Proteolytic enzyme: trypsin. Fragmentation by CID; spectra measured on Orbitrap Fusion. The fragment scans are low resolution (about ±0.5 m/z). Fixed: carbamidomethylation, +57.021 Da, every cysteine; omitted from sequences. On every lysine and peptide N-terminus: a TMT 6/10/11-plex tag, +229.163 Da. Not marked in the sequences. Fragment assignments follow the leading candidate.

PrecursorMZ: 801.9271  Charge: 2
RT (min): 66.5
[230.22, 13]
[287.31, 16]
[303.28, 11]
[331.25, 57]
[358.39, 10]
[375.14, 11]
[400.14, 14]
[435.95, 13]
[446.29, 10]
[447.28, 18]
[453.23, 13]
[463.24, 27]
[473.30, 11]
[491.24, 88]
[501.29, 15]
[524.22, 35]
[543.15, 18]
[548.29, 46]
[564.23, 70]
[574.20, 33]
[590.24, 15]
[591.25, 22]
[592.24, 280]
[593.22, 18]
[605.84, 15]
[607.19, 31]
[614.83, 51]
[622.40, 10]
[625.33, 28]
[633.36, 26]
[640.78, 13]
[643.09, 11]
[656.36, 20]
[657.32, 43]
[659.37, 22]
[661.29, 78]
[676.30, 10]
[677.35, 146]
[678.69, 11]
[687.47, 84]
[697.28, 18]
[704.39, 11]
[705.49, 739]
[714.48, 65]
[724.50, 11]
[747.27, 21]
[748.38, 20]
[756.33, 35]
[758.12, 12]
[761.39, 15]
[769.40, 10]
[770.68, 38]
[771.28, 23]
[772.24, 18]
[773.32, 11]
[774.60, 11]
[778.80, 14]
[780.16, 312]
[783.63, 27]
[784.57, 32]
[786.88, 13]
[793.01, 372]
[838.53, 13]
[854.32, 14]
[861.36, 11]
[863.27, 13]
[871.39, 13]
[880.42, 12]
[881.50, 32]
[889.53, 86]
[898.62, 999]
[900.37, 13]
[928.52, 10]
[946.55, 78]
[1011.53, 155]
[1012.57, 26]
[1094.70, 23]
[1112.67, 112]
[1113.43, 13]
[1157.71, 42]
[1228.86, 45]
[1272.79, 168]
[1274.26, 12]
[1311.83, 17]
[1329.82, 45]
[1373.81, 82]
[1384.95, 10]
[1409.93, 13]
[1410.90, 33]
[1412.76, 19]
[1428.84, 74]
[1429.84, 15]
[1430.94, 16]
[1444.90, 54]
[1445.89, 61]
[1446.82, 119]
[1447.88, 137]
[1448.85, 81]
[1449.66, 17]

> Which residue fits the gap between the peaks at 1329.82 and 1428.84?
The gap equals 99.02 and corresponds to valine (V), which has a residue mass of 99.07.

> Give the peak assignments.
y6 (657.32), y7 +G (714.48), y9 +PS (898.62), y10 +L (1011.53), y11 +T (1112.67), y12 +C (1272.79), b1 +T (331.25), b2 +C (491.24), b3 +T (592.24), b4 +L (705.49), b6 +PS (889.53), b7 +G (946.55), b9 +PN (1157.71), b11 +AT (1329.82), b12 +V (1428.84), y9-NH3 (881.50), y11-H2O (1094.70), b3-H2O (574.20), b4-H2O (687.47), b12-H2O (1410.90), a2 (463.24), a3 (564.23), a4 (677.35), prec-H2O++ (793.01), b3 13C (593.22), y10 13C (1012.57), b12 13C (1429.84)

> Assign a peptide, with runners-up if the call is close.
* TCTLPSGPNATVR: 0.99

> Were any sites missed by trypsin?
None.

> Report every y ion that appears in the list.
y6, y7, y9, y10, y11 and y12.

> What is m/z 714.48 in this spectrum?
m/z 714.48 corresponds to y7, i.e. the last 7 residues (GPNATVR), charge 1+.

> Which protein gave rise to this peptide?
von Willebrand factor type A domain (PAPYR_1358, A0ABQ8USR7), residues 689 to 701.